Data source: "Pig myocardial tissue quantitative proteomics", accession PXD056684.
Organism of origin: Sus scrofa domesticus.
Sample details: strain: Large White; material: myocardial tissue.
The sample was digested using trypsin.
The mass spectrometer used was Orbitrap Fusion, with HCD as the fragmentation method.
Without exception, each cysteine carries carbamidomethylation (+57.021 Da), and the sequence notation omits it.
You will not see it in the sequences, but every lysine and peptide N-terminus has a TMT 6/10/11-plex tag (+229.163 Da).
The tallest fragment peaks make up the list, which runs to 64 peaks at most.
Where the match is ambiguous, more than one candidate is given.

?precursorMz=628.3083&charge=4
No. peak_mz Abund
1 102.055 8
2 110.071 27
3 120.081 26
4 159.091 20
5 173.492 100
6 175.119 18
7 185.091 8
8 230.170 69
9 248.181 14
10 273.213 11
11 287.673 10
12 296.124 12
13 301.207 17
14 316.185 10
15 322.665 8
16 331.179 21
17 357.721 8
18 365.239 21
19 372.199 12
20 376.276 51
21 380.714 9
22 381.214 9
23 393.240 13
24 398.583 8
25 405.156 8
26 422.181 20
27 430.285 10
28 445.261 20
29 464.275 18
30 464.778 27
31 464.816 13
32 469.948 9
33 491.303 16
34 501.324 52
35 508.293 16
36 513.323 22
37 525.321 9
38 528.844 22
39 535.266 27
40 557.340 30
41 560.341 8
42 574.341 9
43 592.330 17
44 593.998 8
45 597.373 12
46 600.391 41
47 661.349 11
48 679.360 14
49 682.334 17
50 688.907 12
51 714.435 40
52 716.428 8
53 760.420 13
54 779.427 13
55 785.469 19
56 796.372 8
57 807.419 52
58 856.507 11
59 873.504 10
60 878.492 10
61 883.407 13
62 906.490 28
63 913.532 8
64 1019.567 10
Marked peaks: 102.055 is immonium E, 120.081 is immonium F, 175.119 is y1, 230.170 is tag ion, 405.156 is y3-NH3, 422.181 is y3, 430.285 is b2, 501.324 is b3, 535.266 is y4, 600.391 is b4, 682.334 is y5, 714.435 is b5, 785.469 is b6, 796.372 is y6, 856.507 is b7, 883.407 is y7, 913.532 is b8
Sequence: VTAVNAAGNSEPSEASNFISCR (near certain, 99%)
PTMs: only the fixed ones
Formula: C101[13C]4H169N30[15N]O38S
Monoisotopic mass: 2509.2070 Da
Precursor mass error: -1.2 ppm
Bond coverage: 13 of 21
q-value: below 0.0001
Precursor neutral mass: 2509.204 Da
Residues the ladder does not order: V1-T2, N9-A15, S20-C21